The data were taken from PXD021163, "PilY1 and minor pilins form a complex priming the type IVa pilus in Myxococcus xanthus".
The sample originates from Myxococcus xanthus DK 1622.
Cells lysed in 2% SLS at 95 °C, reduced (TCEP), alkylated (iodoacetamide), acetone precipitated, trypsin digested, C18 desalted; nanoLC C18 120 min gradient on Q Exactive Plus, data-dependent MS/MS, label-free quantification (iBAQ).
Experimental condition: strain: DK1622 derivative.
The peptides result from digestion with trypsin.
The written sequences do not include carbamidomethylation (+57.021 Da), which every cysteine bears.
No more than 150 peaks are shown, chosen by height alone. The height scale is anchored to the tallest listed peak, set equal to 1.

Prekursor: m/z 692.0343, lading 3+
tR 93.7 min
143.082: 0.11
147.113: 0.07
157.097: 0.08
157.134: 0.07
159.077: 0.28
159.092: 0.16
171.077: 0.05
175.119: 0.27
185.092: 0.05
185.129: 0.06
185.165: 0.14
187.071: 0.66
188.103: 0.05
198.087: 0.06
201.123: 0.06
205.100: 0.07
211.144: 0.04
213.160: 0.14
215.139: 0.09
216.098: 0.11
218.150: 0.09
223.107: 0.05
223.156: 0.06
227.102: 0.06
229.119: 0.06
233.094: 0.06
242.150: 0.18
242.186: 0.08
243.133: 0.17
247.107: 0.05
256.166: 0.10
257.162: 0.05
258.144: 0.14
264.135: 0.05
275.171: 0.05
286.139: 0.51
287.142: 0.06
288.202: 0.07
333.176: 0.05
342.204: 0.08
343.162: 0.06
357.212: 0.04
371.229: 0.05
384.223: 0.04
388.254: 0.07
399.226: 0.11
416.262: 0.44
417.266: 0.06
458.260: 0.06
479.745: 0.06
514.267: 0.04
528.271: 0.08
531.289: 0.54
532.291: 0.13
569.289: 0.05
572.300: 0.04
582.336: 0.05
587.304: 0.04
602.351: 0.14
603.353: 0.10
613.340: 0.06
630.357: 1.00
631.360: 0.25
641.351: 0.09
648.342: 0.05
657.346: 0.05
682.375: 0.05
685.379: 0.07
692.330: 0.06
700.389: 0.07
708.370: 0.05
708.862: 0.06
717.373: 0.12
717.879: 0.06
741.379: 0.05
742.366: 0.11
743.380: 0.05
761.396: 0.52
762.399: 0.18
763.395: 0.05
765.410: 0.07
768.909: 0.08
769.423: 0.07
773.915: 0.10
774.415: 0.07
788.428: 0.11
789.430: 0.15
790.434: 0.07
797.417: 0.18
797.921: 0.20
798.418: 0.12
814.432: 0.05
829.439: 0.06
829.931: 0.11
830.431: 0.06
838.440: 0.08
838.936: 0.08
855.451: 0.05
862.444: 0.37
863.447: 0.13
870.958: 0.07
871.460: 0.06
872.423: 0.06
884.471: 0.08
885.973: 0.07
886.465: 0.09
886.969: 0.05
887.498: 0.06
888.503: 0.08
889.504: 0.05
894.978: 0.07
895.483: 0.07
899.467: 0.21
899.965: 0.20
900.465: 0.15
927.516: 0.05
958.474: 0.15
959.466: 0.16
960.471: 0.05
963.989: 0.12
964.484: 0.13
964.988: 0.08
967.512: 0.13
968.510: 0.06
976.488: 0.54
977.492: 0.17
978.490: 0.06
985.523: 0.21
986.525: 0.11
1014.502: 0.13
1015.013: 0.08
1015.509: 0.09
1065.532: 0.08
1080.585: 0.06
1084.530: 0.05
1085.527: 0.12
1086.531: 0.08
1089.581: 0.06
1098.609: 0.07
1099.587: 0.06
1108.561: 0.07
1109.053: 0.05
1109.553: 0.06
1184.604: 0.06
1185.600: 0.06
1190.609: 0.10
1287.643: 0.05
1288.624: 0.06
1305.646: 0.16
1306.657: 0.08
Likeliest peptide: GEVLELKDTINTMVDQLR - 99%
PTMs: none
Calculated monoisotopic mass: 2073.0776 Da
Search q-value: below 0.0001
Protein's organism: Myxococcus xanthus
Neutral mass: 2073.081 Da
Marked peaks: 159.077 = a2, 175.119 = y1, 185.165 = internal VL-CO, 187.071 = b2, 188.103 = internal NT-CO, 198.087 = internal NT-H2O, 201.123 = internal EV-CO, 205.100 = internal TM-CO, 213.160 = internal VL, 215.139 = internal TI, 216.098 = internal NT, 229.119 = internal EV, 233.094 = internal TM, 242.150 = internal QL, 242.186 = internal LK, 243.133 = internal LE, 258.144 = a3, 286.139 = b3, 287.142 = b3 M+1, 288.202 = y2, 342.204 = internal EVL, 343.162 = internal VDQ, 371.229 = a4, 399.226 = b4, 416.262 = y3, 417.266 = y3 M+1, 458.260 = internal LKDT, 479.745 = y8-H2O++, 514.267 = y4-NH3, 528.271 = b5, 531.289 = y4, 532.291 = y4 M+1, 587.304 = y10-NH3++, 613.340 = y5-NH3, 630.357 = y5, 631.360 = y5 M+1, 641.351 = b6, 648.342 = b12-H2O++, 657.346 = b12++, 708.370 = y12-H2O++, 708.862 = y12-NH3++, 717.373 = y12++, 717.879 = y12++ M+1, 743.380 = y6-H2O, 761.396 = y6, 762.399 = y6 M+1, 765.410 = y13-NH3++, 773.915 = y13++, 774.415 = y13++ M+1, 829.439 = y14-H2O++, 829.931 = b15++, 830.431 = b15++ M+1, 838.440 = y14++, 838.936 = y14++ M+1, 862.444 = y7, 863.447 = y7 M+1, 884.471 = b8, 885.973 = y15-H2O++, 886.465 = y15-NH3++, 886.969 = y15-NH3++ M+1, 894.978 = y15++, 895.483 = y15++ M+1, 958.474 = y8-H2O, 959.466 = y8-NH3, 960.471 = y8-NH3 M+1, 967.512 = b9-H2O, 968.510 = b9-H2O M+1, 976.488 = y8, 977.492 = y8 M+1, 978.490 = y8 M+2, 985.523 = b9, 986.525 = b9 M+1, 1080.585 = b10-H2O, 1089.581 = y9, 1098.609 = b10, 1190.609 = y10, 1287.643 = y11-H2O, 1288.624 = y11-NH3, 1305.646 = y11, 1306.657 = y11 M+1
Looks chimeric with: KDLQQAVDDAVVWGVLDAK, 3+, precursor 690.70. Ions: 147.113 = y1, 218.150 = y2, 333.176 = y3, 357.212 = b3, 602.351 = y6, 788.428 = y7, 887.498 = y8, 1084.530 = b10